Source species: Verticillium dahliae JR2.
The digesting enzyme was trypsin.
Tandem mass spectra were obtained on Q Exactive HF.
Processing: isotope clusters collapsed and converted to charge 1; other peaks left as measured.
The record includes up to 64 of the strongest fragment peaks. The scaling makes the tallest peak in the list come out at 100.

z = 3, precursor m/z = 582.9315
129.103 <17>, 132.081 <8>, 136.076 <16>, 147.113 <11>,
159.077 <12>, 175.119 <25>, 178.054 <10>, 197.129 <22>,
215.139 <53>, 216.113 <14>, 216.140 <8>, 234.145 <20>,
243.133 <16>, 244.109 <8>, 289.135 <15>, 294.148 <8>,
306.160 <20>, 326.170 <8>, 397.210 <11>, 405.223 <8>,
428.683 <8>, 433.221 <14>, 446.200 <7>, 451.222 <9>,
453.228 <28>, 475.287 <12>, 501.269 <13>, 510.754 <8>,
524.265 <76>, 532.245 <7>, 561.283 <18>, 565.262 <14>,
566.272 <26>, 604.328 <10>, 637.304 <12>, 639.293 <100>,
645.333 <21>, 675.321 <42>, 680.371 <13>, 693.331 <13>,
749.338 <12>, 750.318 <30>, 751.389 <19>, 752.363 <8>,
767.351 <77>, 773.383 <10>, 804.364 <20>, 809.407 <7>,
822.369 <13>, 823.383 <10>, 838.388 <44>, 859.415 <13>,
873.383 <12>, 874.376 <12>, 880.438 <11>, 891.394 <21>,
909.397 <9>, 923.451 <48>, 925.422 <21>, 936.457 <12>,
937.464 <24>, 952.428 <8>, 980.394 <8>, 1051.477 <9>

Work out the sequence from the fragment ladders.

Neutral mass 1745.773 Da (precursor m/z 582.9315, 3+).

y-ion ladder, read starting at the C-terminus, from H2O plus a proton (19.018):
y1 175.119: +156.101 = R
y2 306.160: +131.041 = M
y3 453.228: +147.068 = F
y4 524.265: +71.037 = A
y5 639.293: +115.028 = D
y6 767.351: +128.058 = Q
y7 838.388: +71.037 = A
y8 925.422: +87.034 = S
Last y ion to whole peptide (MH+): 821.36 = an unresolved gap

b ions read from the N-terminal end; the starting point is a proton (1.007):
b2 243.133: +242.126 = perhaps E + L/I, or K + N (order unknown)
b 693.331: +450.198 = an unresolved gap
b 822.369: +129.038 = E
b 909.397: +87.028 = S

The steps fix [gap 242.126][gap 450.198]ESAQDAFMR, where a mass stands for residues that they leave open.

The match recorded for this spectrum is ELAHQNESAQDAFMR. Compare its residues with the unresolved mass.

EL accounts for the 242.126 gap (calc. 242.127).
AHQN accounts for the 450.198 gap (calc. 450.198).
Its calculated mass is 1745.779 Da, and the precursor gives 1745.773.

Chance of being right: 99%
Peak labels: 159.077 int(SA); 175.119 y1; 215.139 a2; 243.133 b2; 289.135 y2-NH3; 306.160 y2; 433.221 b4-H2O; 446.200 b8-H2O 2+; 453.228 y3; 524.265 y4; 561.283 b5-H2O; 639.293 y5; 675.321 b6-H2O; 693.331 b6; 749.338 y6-H2O; 750.318 y6-NH3; 767.351 y6; 804.364 b7-H2O; 822.369 b7; 838.388 y7; 891.394 b8-H2O; 909.397 b8; 925.422 y8